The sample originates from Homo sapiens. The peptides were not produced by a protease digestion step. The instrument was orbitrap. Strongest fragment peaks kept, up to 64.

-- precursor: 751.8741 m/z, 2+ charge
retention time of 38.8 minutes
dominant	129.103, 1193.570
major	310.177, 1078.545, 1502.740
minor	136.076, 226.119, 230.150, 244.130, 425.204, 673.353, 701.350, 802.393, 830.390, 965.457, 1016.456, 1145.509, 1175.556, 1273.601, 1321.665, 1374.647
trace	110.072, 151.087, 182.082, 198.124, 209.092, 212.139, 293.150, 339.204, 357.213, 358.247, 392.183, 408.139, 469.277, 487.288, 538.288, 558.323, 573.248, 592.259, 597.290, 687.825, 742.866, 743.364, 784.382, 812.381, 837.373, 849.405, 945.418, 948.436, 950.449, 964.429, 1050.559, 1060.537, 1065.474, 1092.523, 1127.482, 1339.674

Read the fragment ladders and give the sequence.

Charge 2+ and m/z 751.8741 put the neutral mass of the precursor at 1501.734 Da.

y ions read from the C-terminal end; the starting point is water plus a proton (19.018):
y1 182.082: +163.064 = Y
y2 310.177: +128.095 = K
y3 425.204: +115.027 = D
y4 538.288: +113.084 = L/I
y5 701.350: +163.062 = Y
y6 830.390: +129.040 = E
y7 945.418: +115.028 = D
y8 1016.456: +71.038 = A
y9 1145.509: +129.053 = E
y10 1273.601: +128.092 = K
y11 1374.647: +101.046 = T
Delta (MH+ - last y): 128.09 = K

b ions in order from the N-terminus, measured from a proton (1.007):
b2 230.150: +229.143 = a gap that fits K + T (order open)
b3 358.247: +128.097 = K
b4 487.288: +129.041 = E
b5 558.323: +71.035 = A
b6 673.353: +115.030 = D
b7 802.393: +129.040 = E
b8 965.457: +163.064 = Y
b9 1078.545: +113.088 = L/I
b10 1193.570: +115.025 = D
b11 1321.665: +128.095 = K
Remainder from the last b ion to MH+ minus water: 163.07 = Y

The peptide matched here is KTKEADEYLDKY; its mass is calculated as 1501.730 Da. Telling L from I takes more than these masses.

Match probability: 0.99
Peak identities: [(136.076, "imm. Y"), (182.082, "y1"), (212.139, "b2-H2O"), (230.150, "b2"), (244.130, "internal DK"), (293.150, "y2-NH3"), (310.177, "y2"), (357.213, "internal LDK"), (358.247, "b3"), (392.183, "internal YLD"), (408.139, "internal DEY"), (425.204, "y3"), (469.277, "b4-H2O"), (487.288, "b4"), (538.288, "y4"), (558.323, "b5"), (573.248, "y9^2"), (597.290, "b10^2"), (673.353, "b6"), (687.825, "y11^2"), (701.350, "y5"), (742.866, "parent-H2O^2"), (743.364, "parent-NH3^2"), (784.382, "b7-H2O"), (802.393, "b7"), (812.381, "y6-H2O"), (830.390, "y6"), (945.418, "y7"), (948.436, "b8-NH3"), (965.457, "b8"), (1016.456, "y8"), (1060.537, "b9-H2O"), (1078.545, "b9"), (1127.482, "y9-H2O"), (1145.509, "y9"), (1175.556, "b10-H2O"), (1193.570, "b10"), (1273.601, "y10"), (1321.665, "b11"), (1374.647, "y11"), (1502.740, "parent")]